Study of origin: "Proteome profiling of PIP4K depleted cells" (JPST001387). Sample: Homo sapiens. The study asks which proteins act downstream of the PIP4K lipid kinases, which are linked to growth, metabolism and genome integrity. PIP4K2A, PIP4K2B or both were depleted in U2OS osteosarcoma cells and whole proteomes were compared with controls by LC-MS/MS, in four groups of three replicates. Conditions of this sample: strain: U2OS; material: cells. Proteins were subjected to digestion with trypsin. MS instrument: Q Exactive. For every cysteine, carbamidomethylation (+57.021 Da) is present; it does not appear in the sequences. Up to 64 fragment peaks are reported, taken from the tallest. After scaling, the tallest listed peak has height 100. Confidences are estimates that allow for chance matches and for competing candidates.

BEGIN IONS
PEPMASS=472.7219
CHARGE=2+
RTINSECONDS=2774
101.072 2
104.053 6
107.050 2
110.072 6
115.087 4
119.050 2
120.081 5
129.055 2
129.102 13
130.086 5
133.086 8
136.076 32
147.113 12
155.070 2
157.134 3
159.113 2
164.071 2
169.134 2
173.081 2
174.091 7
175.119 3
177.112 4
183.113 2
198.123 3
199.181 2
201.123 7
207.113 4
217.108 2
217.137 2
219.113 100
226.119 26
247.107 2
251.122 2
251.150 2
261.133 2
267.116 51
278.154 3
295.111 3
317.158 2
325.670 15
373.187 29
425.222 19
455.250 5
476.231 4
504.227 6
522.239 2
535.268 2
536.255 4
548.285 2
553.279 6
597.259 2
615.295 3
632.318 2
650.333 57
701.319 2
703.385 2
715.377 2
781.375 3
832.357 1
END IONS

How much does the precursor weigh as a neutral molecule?
It comes to 943.429 Da, via (m/z − 1.00728) × 2.

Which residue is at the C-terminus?
That is lysine (K).

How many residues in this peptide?
Residue count: 7.

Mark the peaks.
101.072 -> Imm-Q | 104.053 -> Imm-M | 120.081 -> Imm-F | 129.102 -> y1-H2O | 130.086 -> y1-NH3 | 136.076 -> Imm-Y | 147.113 -> y1 | 198.123 -> internal PQ-CO | 226.119 -> internal PQ | 267.116 -> a2 | 278.154 -> y2 | 295.111 -> b2 | 317.158 -> y5-NH3(2+) | 325.670 -> y5(2+) | 373.187 -> internal PQF | 425.222 -> y3 | 504.227 -> internal MPQF | 535.268 -> y4-H2O | 536.255 -> y4-NH3 | 553.279 -> y4 | 650.333 -> y5 | 781.375 -> y6

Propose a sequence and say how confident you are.
YMPQFMK
Reliability: 0.99